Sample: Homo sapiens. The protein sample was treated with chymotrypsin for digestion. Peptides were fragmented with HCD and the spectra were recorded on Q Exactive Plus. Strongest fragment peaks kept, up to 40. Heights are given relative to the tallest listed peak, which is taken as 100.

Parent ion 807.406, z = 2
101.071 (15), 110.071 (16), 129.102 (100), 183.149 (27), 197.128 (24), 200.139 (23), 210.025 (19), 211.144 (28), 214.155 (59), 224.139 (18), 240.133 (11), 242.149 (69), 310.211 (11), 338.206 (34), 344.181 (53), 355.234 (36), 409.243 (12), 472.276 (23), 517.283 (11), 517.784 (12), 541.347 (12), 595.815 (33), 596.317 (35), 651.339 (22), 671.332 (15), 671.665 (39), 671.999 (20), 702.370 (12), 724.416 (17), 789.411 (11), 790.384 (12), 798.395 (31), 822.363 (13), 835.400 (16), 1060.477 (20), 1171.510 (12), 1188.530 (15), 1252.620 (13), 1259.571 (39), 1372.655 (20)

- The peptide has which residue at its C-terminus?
  Residue: aspartate (D).

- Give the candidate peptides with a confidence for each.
  QLIAQDNETEKPID (prob. 0.99)

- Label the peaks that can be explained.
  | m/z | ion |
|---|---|
| 101.071 | a1 |
| 183.149 | internal PI-CO |
| 211.144 | internal PI |
| 214.155 | a2 |
| 224.139 | b2-H2O |
| 242.149 | b2 |
| 338.206 | b3-NH3 |
| 344.181 | y3 |
| 355.234 | b3 |
| 409.243 | b4-NH3 |
| 472.276 | y4 |
| 651.339 | b6-H2O |
| 702.370 | y6 |
| 798.395 | p-H2O^2 |
| 1060.477 | y9 |
| 1171.510 | y10-NH3 |
| 1188.530 | y10 |
| 1252.620 | b11-H2O |
| 1259.571 | y11 |
| 1372.655 | y12 |

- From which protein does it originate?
  Excitatory amino acid transporter 1 (SLC1A3, P43003), residues 524 to 537.